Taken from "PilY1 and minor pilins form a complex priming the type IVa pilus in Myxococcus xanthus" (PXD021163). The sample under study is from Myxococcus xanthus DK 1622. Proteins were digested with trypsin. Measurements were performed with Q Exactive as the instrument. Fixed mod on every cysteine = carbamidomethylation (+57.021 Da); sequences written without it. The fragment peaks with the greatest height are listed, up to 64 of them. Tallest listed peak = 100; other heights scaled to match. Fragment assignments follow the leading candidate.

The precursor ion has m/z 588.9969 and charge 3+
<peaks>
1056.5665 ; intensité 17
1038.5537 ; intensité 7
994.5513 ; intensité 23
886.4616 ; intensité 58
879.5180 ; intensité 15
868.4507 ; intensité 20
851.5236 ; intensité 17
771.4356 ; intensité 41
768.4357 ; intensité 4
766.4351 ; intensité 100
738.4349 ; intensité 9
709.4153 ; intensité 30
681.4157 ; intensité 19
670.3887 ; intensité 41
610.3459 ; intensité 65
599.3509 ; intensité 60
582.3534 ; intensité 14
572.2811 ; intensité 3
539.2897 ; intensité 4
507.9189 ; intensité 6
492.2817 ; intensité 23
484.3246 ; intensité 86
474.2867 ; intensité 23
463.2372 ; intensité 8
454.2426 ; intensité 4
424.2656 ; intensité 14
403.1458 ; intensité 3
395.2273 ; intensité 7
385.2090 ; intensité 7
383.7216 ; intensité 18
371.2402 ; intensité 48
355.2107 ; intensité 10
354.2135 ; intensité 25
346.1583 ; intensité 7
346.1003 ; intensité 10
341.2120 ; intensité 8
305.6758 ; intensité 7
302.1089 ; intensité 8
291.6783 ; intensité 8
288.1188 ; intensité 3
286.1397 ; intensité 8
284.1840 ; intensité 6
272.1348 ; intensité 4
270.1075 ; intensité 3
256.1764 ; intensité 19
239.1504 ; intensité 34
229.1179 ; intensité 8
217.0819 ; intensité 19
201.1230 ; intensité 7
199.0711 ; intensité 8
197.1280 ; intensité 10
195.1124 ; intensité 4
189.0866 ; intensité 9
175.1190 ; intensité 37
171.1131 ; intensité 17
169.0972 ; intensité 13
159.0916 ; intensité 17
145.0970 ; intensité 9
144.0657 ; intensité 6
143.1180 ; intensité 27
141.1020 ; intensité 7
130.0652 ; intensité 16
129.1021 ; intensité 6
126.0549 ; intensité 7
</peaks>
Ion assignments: y1 (175.1190); y3 (371.2402); y4 (484.3246); y5 (599.3509); y6 (670.3887); y7 (771.4356); y8 (886.4616); y10 (1056.5665); b2 (256.1764); b4 (424.2656); b5 (610.3459); b5(2+) (305.6758); b6 (709.4153); b6(2+) (355.2107); b7 (766.4351); b7(2+) (383.7216); b8 (879.5180); b9 (994.5513); y3-NH3 (354.2135); y8-H2O (868.4507); y10-H2O (1038.5537); b2-NH3 (239.1504); b10-H2O(2+) (539.2897); a5 (582.3534); a6 (681.4157); a8 (851.5236); int. PA-CO (141.1020); int. GI-CO (143.1180); int. PA (169.0972); int. GI (171.1131); int. DT-CO (189.0866); int. PV (197.1280); int. DT-H2O (199.0711); int. ID-CO (201.1230); int. DT (217.0819); int. ID (229.1179); int. DTA-H2O (270.1075); int. GID (286.1397); int. DTA (288.1188); int. VGID (385.2090); int. DTAD (403.1458); int. PAWV (454.2426); imm. W (159.0916)
Plausible peptides:
1) VRPAWVGIDTADLPVR (99%)
Explained intensity: 85%; Cleavages seen: 12 of 15; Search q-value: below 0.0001; Measured neutral mass: 1763.969 Da; Residues the ladder does not order: V1-R2, P3-A4, P14-V15